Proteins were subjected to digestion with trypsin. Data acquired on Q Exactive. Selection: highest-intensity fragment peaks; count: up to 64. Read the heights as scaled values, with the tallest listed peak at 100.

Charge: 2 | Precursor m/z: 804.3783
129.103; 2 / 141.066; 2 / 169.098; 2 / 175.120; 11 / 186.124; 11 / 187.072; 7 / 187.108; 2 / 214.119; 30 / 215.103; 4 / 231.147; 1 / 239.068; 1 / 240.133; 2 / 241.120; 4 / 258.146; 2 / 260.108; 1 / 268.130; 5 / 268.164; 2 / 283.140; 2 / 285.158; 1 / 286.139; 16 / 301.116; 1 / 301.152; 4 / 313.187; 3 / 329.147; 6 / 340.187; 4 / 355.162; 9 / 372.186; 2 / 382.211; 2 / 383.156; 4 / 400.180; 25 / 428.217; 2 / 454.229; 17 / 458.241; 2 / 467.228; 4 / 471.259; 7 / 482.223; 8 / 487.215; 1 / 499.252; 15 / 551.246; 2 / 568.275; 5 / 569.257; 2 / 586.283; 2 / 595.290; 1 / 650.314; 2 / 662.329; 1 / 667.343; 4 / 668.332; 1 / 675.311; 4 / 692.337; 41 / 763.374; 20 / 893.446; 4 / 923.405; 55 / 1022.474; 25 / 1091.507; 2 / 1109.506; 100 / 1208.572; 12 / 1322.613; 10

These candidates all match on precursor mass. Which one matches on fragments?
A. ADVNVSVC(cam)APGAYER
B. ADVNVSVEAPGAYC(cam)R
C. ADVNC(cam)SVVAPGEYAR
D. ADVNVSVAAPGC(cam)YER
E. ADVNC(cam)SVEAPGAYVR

Answer: A (ADVNVSVC(cam)APGAYER). How many b and y ions match? 15 for A, 12 for B, 9 for C, 12 for D and 6 for E.

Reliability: confident
Peak labels:
y1: 175.120
y3: 467.228
y5: 595.290
y6: 692.337
y7: 763.374
y8: 923.405
y9: 1022.474
y10: 1109.506
y11: 1208.572
y12: 1322.613
b2: 187.072
b3: 286.139
b4: 400.180
b5: 499.252
b6: 586.283
y6-NH3: 675.311
y10-H2O: 1091.507
b3-H2O: 268.130
b4-NH3: 383.156
b5-NH3: 482.223
b6-H2O: 568.275
b6-NH3: 569.257
b7-H2O: 667.343
b7-NH3: 668.332
a3: 258.146
a4: 372.186
a5: 471.259
int AP: 169.098
int VN-CO: 186.124
int VS: 187.108
int VN: 214.119
int DV: 215.103
int VC(cam): 260.108
int NVS-H2O: 283.140
int NVS: 301.152
int VNV: 313.187
int DVN: 329.147
int DVNV: 428.217